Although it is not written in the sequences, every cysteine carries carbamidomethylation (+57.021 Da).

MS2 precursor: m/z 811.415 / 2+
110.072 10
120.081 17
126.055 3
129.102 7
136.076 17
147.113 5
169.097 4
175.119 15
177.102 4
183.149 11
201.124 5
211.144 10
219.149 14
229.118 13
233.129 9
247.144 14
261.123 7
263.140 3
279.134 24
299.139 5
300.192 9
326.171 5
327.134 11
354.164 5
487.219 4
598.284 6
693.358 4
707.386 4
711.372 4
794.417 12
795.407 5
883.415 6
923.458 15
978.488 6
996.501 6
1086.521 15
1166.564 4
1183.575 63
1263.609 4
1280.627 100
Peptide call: IDLPPYESYQQLR
Probability correct: 99%
Modifications: none
Explained intensity: 64%
Cleavages seen: 8 of 12
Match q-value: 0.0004
Measured neutral mass: 1620.815 Da
Order not fixed by the main ion series: I1-D2, Y9-L12
What each peak is:
175.119 → y(1)
707.386 → y(5)
794.417 → y(6)
923.458 → y(7)
1086.521 → y(8)
1183.575 → y(9)
1280.627 → y(10)
229.118 → b(2)
1263.609 → y(10)-NH3
201.124 → a(2)
183.149 → int. LP-CO
211.144 → int. LP
233.129 → int. PY-CO
261.123 → int. PY
326.171 → int. DLP
487.219 → int. PPYE
136.076 → immonium Y

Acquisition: Species in the dataset: Spodoptera frugiperda and Trichoplusia ni. Recorded for this sample: strain: Sf21; material: cells; extract: tryptic peptides, high pH reversed-phase prefractionated; method: MaxQuant Andromeda peak list, HCD FTMS. Protease: trypsin. Processing: isotope clusters collapsed and converted to charge 1; other peaks left as measured.